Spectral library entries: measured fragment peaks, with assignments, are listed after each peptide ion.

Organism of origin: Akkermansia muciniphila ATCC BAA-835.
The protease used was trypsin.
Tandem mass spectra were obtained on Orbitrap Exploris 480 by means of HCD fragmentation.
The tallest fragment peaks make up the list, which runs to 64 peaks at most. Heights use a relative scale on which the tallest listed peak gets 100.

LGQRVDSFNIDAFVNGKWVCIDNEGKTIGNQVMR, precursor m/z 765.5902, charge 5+
110.071 ... 43
120.081 ... 79 (immonium F)
129.102 ... 50
186.124 ... 15 (int. GK)
200.139 ... 17
209.103 ... 64
291.166 ... 17
334.139 ... 20 (int. DAF)
438.241 ... 39 (b4-NH3+)
446.731 ... 18
503.269 ... 13
509.260 ... 58 (b9++)
552.303 ... 27 (y10++)
565.800 ... 16 (b10++)
614.801 ... 13 (b11-NH3++)
623.316 ... 20 (b11++)
669.365 ... 22 (b6+)
673.844 ... 24 (y12++)
702.385 ... 13
704.356 ... 51 (y6+)
723.048 ... 20
731.360 ... 28 (y13++)
732.378 ... 15 (b13++)
754.711 ... 25 (y20+++)
756.400 ... 41 (b7+)
759.741 ... 85
787.752 ... 19
788.072 ... 35
793.384 ... 22
796.421 ... 14
817.437 ... 24 (y7+)
833.436 ... 23
836.760 ... 32 (y22+++)
837.738 ... 14
839.406 ... 40 (y15++)
860.438 ... 42 (y23+++)
879.500 ... 14
888.943 ... 22 (y16++)
892.454 ... 37
893.111 ... 16
898.781 ... 96 (y24+++)
900.103 ... 16
903.464 ... 54 (b8+)
915.017 ... 14
918.481 ... 51 (y8+)
928.721 ... 13
936.466 ... 28 (y25+++)
961.528 ... 28
974.487 ... 21 (y26+++)
974.808 ... 25
975.157 ... 21
979.539 ... 20
981.980 ... 39 (y17++)
1017.513 ... 83 (b9+)
1044.069 ... 100
1045.050 ... 28
1046.563 ... 14 (y9+)
1074.552 ... 21 (y19++)
1075.032 ... 18
1079.592 ... 47
1080.566 ... 21
1103.591 ... 18 (y10+)
1131.566 ... 28 (y20++)
1290.674 ... 13
Assignment confidence: very high, 99%

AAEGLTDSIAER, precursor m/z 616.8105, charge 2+
102.055 ... 12 (immonium E)
110.071 ... 6
115.087 ... 26 (a2+)
129.102 ... 9
143.081 ... 36 (b2+)
143.118 ... 4 (int. GL-CO)
147.113 ... 5
159.091 ... 9
171.113 ... 3 (int. GL)
173.092 ... 3 (int. AE-CO)
175.119 ... 14 (y1+)
187.071 ... 9 (int. EG)
200.139 ... 3
201.087 ... 6 (int. AE)
204.134 ... 8
211.144 ... 3
218.150 ... 4
254.151 ... 3
258.107 ... 8 (int. AEG)
272.124 ... 5 (b3+)
272.166 ... 3
282.144 ... 3 (int. EGL-H2O)
286.104 ... 3
300.154 ... 3 (int. EGL)
303.203 ... 3
304.162 ... 4 (y2+)
315.130 ... 5
329.145 ... 12 (b4+)
340.189 ... 4
343.190 ... 3
353.181 ... 3
360.224 ... 5
365.181 ... 3
371.194 ... 4 (int. AEGL)
375.198 ... 14 (y3+)
383.193 ... 4
386.204 ... 7
387.198 ... 3
396.708 ... 4
397.209 ... 7
399.241 ... 4
404.229 ... 11
414.242 ... 11
431.262 ... 9
442.229 ... 3 (b5+)
470.282 ... 3
472.246 ... 4 (y9-H2O++)
488.286 ... 8 (y4+)
527.760 ... 3
572.287 ... 3 (y11-H2O++)
575.315 ... 33 (y5+)
598.344 ... 4
599.316 ... 5
607.806 ... 3 (precursor-H2O++)
690.342 ... 39 (y6+)
718.382 ... 2
773.381 ... 5 (y7-H2O+)
776.417 ... 3
791.390 ... 100 (y7+)
904.474 ... 20 (y8+)
943.484 ... 5 (y9-H2O+)
961.495 ... 66 (y9+)
1072.527 ... 7 (y10-H2O+)
1090.538 ... 21 (y10+)
Assignment confidence: very high, 99%